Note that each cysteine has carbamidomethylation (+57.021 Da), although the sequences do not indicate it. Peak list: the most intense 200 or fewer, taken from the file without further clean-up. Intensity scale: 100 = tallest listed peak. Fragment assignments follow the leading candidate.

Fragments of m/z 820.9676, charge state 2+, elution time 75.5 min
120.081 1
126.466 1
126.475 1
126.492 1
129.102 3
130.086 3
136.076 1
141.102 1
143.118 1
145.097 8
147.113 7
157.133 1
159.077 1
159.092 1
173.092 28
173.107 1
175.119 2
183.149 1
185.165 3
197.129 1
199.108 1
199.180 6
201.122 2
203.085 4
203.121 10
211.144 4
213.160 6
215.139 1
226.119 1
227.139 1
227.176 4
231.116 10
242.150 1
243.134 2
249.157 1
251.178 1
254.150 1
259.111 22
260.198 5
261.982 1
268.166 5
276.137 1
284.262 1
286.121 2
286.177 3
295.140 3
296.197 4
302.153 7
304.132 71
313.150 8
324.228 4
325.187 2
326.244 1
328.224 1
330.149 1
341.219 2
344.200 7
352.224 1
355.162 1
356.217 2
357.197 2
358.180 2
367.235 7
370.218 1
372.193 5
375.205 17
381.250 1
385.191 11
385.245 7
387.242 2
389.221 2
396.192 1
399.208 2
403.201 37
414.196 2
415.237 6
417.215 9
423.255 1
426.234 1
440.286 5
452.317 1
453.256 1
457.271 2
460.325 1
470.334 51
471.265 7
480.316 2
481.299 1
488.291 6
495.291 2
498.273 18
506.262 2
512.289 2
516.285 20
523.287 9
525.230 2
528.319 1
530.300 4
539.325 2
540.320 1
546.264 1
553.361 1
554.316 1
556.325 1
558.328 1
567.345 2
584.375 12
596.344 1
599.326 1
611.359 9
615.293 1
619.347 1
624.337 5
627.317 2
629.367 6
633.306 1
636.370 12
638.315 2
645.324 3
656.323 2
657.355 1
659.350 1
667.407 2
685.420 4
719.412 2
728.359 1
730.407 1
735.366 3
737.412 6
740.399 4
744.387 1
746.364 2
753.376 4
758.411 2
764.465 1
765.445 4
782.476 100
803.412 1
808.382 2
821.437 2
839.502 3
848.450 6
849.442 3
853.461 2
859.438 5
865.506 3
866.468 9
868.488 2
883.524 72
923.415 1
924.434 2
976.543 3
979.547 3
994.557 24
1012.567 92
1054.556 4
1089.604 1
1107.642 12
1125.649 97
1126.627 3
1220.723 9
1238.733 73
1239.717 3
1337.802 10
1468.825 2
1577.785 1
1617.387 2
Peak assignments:
147.113,y1 +K
260.198,y2 +I
470.334,y4 +PL
584.375,y5 +N
685.420,y6 +T
782.476,y7 +P
883.524,y8 +T
1012.567,y9 +E
1125.649,y10 +L
1238.733,y11 +L
1337.802,y12 +V
173.092,b2 +TA
304.132,b3 +M
403.201,b4 +V
516.285,b5 +L
629.367,b6 +L
758.411,b7 +E
129.102,y1-H2O
130.086,y1-NH3
567.345,y5-NH3
667.407,y6-H2O
764.465,y7-H2O
765.445,y7-NH3
865.506,y8-H2O
994.557,y9-H2O
1107.642,y10-H2O
1220.723,y11-H2O
286.121,b3-H2O
385.191,b4-H2O
498.273,b5-H2O
611.359,b6-H2O
740.399,b7-H2O
145.097,a2
276.137,a3
375.205,a4
488.291,a5
183.149,int PL-CO
185.165,int VL-CO
199.108,int TP
199.180,int LL-CO
203.085,int AM
203.121,int MV-CO
211.144,int PL
213.160,int VL
215.139,int LE-CO
227.176,int LL
231.116,int MV
243.134,int LE
295.140,int PTN-H2O
302.153,int AMV
313.150,int PTN
324.228,int PLI
325.187,int NPL
326.244,int VLL
344.200,int MVL
356.217,int LLE
414.196,int TPTN
415.237,int AMVL
426.234,int TNPL
523.287,int PTNPL
636.370,int PTNPLI
Top hit: TAMVLLETPTNPLIK
Match confidence: very high
Other possibilities: none
Mods: none | Chemical formula: C74H129N17O22S | Precursor error: -0.8 ppm | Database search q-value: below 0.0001 | Species: Sordaria macrospora | Residues the ladder does not order: T1-A2, P12-L13

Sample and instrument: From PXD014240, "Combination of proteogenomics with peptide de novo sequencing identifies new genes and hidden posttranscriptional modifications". The sample analysed here came from Sordaria macrospora. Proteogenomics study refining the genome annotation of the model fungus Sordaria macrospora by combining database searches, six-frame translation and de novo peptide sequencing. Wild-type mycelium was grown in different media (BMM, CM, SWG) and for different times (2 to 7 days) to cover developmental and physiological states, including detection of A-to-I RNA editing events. Sample conditions: strain: R19027 (wild type); genotype: wild type; genome: PRJNA391581; material: mycelium; time: 7 days; medium: BMM liquid medium; method: trypsin digestion, pH 8. The sample was digested using trypsin.